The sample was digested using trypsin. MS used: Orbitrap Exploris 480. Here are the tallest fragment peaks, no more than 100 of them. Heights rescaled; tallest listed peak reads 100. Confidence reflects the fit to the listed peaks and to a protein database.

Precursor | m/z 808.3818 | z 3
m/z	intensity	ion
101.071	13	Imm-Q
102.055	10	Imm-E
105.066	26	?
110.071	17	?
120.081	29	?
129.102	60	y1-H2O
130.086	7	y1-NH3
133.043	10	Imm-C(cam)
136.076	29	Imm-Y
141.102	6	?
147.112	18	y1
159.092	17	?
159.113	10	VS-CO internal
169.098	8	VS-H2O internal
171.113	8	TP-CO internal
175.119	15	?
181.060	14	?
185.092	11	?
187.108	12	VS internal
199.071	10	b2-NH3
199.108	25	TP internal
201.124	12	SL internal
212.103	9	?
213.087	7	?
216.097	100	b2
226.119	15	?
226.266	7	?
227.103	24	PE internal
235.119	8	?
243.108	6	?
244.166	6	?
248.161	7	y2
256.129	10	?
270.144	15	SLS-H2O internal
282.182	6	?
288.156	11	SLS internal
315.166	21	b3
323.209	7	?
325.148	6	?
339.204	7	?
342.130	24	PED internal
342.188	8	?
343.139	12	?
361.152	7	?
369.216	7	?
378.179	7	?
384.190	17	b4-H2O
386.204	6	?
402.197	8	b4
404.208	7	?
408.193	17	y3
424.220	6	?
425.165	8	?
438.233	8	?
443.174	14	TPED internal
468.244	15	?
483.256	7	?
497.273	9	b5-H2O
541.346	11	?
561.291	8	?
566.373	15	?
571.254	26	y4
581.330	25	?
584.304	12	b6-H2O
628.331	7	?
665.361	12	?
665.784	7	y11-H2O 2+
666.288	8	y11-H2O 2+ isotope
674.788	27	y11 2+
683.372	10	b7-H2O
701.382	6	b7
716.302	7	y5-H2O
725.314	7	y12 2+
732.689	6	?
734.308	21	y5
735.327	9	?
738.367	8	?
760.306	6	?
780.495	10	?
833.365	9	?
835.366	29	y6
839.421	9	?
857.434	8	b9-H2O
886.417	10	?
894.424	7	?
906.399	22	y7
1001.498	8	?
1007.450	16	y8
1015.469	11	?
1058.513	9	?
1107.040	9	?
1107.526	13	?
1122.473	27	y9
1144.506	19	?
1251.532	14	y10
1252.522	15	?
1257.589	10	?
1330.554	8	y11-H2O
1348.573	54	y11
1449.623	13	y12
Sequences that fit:
#1 SQVSLSVSSVTPEDTATYYC[Carbamidomethyl]TK 0.99
Molecular formula: C103H163N25O40S; Error: +1.1 ppm; Share of listed intensity explained: 59%; Cleavages seen: 16 of 21; Neutral mass: 2422.124 Da